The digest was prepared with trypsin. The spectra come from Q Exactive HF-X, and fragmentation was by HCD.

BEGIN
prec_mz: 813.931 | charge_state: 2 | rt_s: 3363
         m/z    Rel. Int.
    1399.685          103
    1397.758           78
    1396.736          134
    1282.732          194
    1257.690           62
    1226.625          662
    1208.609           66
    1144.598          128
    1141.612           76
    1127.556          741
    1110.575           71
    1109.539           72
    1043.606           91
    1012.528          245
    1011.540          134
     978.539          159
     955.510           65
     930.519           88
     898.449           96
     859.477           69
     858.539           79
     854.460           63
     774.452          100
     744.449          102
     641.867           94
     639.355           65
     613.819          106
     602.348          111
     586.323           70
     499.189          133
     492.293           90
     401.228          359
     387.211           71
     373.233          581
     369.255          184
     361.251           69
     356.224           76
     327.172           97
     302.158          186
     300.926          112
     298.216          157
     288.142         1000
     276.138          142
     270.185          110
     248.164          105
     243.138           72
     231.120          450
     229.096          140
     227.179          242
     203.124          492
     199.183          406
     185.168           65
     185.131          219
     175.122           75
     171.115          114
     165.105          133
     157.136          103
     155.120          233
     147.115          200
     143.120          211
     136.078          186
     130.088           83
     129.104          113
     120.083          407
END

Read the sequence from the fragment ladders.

A neutral mass of 1625.847 Da follows from the precursor at m/z 813.931 with charge 2+.

The y-ion series, read from the C-terminus, with a start of 19.018 (water plus a proton):
y1 147.115: +128.097 = K
y2 248.164: +101.049 = T
y3 361.251: +113.087 = L/I
y4 492.293: +131.042 = M
y? 854.460: +362.167 = unidentified residues
y? 955.510: +101.050 = T
y? 1012.528: +57.018 = G
y? 1127.556: +115.028 = possibly D
y? 1226.625: +99.069 = V
y? 1396.736: +170.111 = a gap that could be A + V, or G + L/I
Subtracting the last y ion from MH+: 230.12 = a gap that could be M + V

Here is the b series, read from the N-terminus and starting from a proton (1.007):
b2 231.120: +230.113 = a gap that could be M + V
b3 288.142: +57.022 = G
b4 401.228: +113.086 = L/I

Sequence with mass gaps: [gap 230.113]GLV[gap 115.028]GT[gap 362.167]MLTK. L = Leu or Ile.

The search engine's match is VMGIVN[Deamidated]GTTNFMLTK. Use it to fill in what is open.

230.113: VM, 230.109 by calculation
115.028: N[Deamidated], 115.027 by calculation
362.167: TNF, 362.159 by calculation
Whole peptide: calculated 1625.816 Da, measured 1625.847.

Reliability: 99%
Assigned peaks: 147.12 -> y1 | 248.16 -> y2 | 361.25 -> y3 | 492.29 -> y4 | 854.46 -> y7 | 955.51 -> y8 | 1012.53 -> y9 | 1127.56 -> y10 | 1226.63 -> y11 | 613.82 -> y11++ | 1396.74 -> y13 | 231.12 -> b2 | 288.14 -> b3 | 401.23 -> b4 | 129.10 -> y1-H2O | 130.09 -> y1-NH3 | 1109.54 -> y10-H2O | 1208.61 -> y11-H2O | 203.12 -> a2 | 373.23 -> a4 | 143.12 -> int(GI-CO) | 171.12 -> int(GI) | 270.19 -> int(GIV) | 302.16 -> int(MGI) | 120.08 -> imm F